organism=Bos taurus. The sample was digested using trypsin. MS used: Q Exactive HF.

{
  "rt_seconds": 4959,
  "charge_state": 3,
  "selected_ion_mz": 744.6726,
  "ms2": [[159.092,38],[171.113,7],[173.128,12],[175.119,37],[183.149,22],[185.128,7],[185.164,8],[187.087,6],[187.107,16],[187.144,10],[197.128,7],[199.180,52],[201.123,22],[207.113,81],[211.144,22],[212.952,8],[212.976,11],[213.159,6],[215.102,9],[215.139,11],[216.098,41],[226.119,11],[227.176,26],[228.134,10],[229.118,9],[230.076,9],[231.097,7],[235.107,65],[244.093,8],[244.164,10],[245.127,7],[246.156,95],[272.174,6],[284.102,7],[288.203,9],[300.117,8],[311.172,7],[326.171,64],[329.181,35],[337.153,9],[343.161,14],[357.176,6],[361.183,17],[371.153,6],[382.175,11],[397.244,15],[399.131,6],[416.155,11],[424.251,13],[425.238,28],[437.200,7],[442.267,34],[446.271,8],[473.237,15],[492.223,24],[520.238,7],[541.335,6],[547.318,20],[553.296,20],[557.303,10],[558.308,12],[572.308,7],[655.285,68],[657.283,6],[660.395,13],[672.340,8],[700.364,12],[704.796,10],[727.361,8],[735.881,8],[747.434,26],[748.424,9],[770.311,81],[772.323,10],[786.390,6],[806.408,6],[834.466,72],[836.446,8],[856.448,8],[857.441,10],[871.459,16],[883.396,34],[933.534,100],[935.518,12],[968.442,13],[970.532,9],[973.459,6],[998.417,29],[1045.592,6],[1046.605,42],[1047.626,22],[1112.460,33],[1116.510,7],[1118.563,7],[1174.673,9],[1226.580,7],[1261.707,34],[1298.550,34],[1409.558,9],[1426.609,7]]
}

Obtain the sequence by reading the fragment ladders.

With m/z 744.6726 and charge 3+, the precursor has a neutral mass of 2230.996 Da.

y series read C-terminus first; origin at water plus a proton (19.018):
y1 175.119: +156.101 = R
y2 246.156: +71.037 = A
y3 361.183: +115.027 = D
y4 492.223: +131.040 = M
y5 655.285: +163.062 = Y
y6 770.311: +115.026 = D
y7 883.396: +113.085 = L/I
y8 998.417: +115.021 = D
y9 1112.460: +114.043 = N
y10 1298.550: +186.090 = W
y11 1426.609: +128.059 = Q
Subtracting the last y ion from MH+: 805.39 = a stretch of undetermined residues

b ions: N-terminus first, starting mass one proton (1.007):
b2 235.107: +234.100 = a mass that would fit A + Y, or F + S, or H + P
b3 382.175: +147.068 = F
b(n) 806.408: +424.233 = a stretch of undetermined residues

Sequence with mass gaps: <234.100>F<424.233>QWNDLDYMDAR. Read L as L or I.

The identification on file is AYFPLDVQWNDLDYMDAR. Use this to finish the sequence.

AY weighs 234.100, for the gap of 234.100.
PLDV weighs 424.232, for the gap of 424.233.
Its calculated mass is 2230.999 Da, and the precursor gives 2230.996.

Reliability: near certain, 99%
Ion assignments: 159.09 (W immonium), 175.12 (y1+), 207.11 (a2+), 235.11 (b2+), 246.16 (y2+), 326.17 (internal-PLD), 343.16 (internal-DVQ), 361.18 (y3+), 382.18 (b3+), 416.16 (internal-WND), 425.24 (internal-PLDV), 473.24 (internal-FPLD), 492.22 (y4+), 553.30 (internal-PLDVQ), 655.29 (y5+), 704.80 (y11-H2O++), 770.31 (y6+), 806.41 (b7+), 883.40 (y7+), 998.42 (y8+), 1112.46 (y9+), 1116.51 (prec++), 1298.55 (y10+), 1426.61 (y11+)
Apparently also in the isolation window: LISQIVSSITASLR, 2+, precursor 744.44. Ions: 227.18 (b2+), 288.20 (y2+), 442.27 (b4+), 446.27 (y4+), 547.32 (y5+), 747.43 (y7+), 834.47 (y8+), 933.53 (y9+), 1174.67 (y11+), 1261.71 (y12+)